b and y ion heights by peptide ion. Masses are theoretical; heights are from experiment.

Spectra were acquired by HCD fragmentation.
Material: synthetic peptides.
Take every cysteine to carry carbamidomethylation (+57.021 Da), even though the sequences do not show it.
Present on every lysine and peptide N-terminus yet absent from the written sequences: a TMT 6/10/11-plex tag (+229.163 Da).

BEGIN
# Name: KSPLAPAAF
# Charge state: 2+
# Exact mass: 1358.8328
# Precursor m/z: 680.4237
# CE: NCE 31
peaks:
    478.321; 100 [b5^2]
    562.366; 99 [b7^2]
    597.884; 92 [b8^2]
    955.634; 81 [b5]
    405.213; 38 [y4]
    442.802; 31 [b4^2]
    884.597; 27 [b4]
    526.847; 18 [b6^2]
    587.428; 11 [b1]
    674.460; 11 [b2]
    237.123; 7 [y2]
    476.250; 7 [y5]
    166.086; 5 [y1]
    1123.724; 4 [b7]
    686.387; 3 [y7]
    308.160; 2 [y3]
    773.419; 1 [y8]
    1194.761; 1 [b8]
END

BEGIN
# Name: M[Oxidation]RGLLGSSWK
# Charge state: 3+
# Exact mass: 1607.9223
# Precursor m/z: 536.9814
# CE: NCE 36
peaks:
    376.276; 100 [y1]
    562.355; 75 [y2]
    793.441; 59 [y5]
    649.387; 48 [y3]
    616.869; 36 [y9^2]
    736.419; 23 [y4]
    510.308; 16 [y7^2]
    281.681; 14 [y2^2]
    906.525; 11 [y6]
    1076.630; 9 [y8]
    325.197; 7 [y3^2]
    267.157; 5 [b2^2]
    352.210; 5 [b4^2]
    408.752; 5 [b5^2]
    437.263; 5 [b6^2]
    480.779; 5 [b7^2]
    524.295; 5 [b8^2]
    960.550; 5 [b7]
    1019.609; 5 [y7]
    295.668; 2 [b3^2]
END

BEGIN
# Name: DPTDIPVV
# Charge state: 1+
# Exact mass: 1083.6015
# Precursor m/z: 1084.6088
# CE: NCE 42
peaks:
    658.325; 100 [b4]
    345.197; 99 [b1]
    543.298; 9 [b3]
    442.250; 6 [b2]
    314.207; 3 [y3]
    217.155; 2 [y2]
    542.318; 2 [y5]
    771.409; 2 [b5]
END

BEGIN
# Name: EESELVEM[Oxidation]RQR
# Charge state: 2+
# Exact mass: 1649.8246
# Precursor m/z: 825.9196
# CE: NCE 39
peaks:
    704.330; 100 [b4]
    488.255; 99 [b2]
    359.213; 82 [b1]
    175.119; 80 [y1]
    916.482; 80 [b6]
    1045.525; 72 [b7]
    303.178; 61 [y2]
    606.314; 37 [y4]
    575.287; 29 [b3]
    459.279; 20 [y3]
    646.817; 18 [y10^2]
    738.864; 13 [b10^2]
    674.834; 11 [b9^2]
END

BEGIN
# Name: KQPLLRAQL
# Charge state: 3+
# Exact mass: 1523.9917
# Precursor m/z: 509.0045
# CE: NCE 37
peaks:
    358.247; 100 [b2^2]
    463.315; 91 [b4^2]
    810.520; 55 [y7]
    519.857; 50 [b5^2]
    294.218; 43 [b1^2]
    938.578; 20 [y8]
    600.383; 15 [y5]
    633.427; 14 [b7^2]
    132.102; 13 [y1]
    587.428; 13 [b1]
    487.299; 11 [y4]
    406.773; 9 [b3^2]
    713.467; 8 [y6]
    715.487; 7 [b2]
    597.908; 4 [b6^2]
    260.160; 3 [y2]
    331.198; 2 [y3]
    812.539; 2 [b3]
END

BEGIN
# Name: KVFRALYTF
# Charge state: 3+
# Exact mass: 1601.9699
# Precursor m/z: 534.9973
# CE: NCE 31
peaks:
    668.929; 100 [b7^2]
    719.453; 75 [b8^2]
    166.086; 71 [y1]
    267.134; 59 [y2]
    587.397; 49 [b6^2]
    294.218; 24 [b1^2]
    1016.556; 20 [y8]
    530.855; 15 [b5^2]
    917.488; 14 [y7]
    495.337; 8 [b4^2]
    343.752; 5 [b2^2]
    770.420; 5 [y6]
END

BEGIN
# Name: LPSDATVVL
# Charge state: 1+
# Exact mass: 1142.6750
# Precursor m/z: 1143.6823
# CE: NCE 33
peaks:
    343.254; 100 [b1]
    642.366; 100 [b4]
    913.519; 62 [b7]
    814.451; 61 [b6]
    1012.588; 40 [b8]
    713.403; 27 [b5]
    801.435; 13 [y8]
    527.339; 8 [b3]
    440.307; 6 [b2]
    231.170; 2 [y2]
END